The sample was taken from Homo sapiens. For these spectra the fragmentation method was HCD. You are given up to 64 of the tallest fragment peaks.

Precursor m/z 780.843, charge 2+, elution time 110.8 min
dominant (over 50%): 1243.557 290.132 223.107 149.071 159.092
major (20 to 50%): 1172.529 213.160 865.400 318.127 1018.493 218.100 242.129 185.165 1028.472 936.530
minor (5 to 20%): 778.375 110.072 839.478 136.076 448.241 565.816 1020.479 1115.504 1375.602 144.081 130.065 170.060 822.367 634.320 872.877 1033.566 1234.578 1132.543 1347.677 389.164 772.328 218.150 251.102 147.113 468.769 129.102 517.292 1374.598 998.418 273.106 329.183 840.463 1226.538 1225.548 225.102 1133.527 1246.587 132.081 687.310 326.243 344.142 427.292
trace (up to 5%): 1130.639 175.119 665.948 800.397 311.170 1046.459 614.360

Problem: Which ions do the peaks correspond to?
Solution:
y1	147.113
y2	218.150
y4	448.241
y5	634.320
y7	778.375
y8	865.400
y9	1028.472
y10	1115.504
y11	1172.529
y12	1243.557
y13	1374.598
b2	318.127
b3	389.164
y1-H2O	129.102
y3-H2O	329.183
y12-H2O	1225.548
y12-NH3	1226.538
a2	290.132
parent-NH3^2+	772.328
internal SY-CO	223.107
internal SY	251.102
Imm-Y	136.076
Imm-W	159.092

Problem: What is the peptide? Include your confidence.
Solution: WMAGSYSGSWTEAK
Assignment confidence: secure

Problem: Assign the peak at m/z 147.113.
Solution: The peak at m/z 147.113 is y1: the last residue (K), charge 1+.

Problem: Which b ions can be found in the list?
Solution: b2 and b3.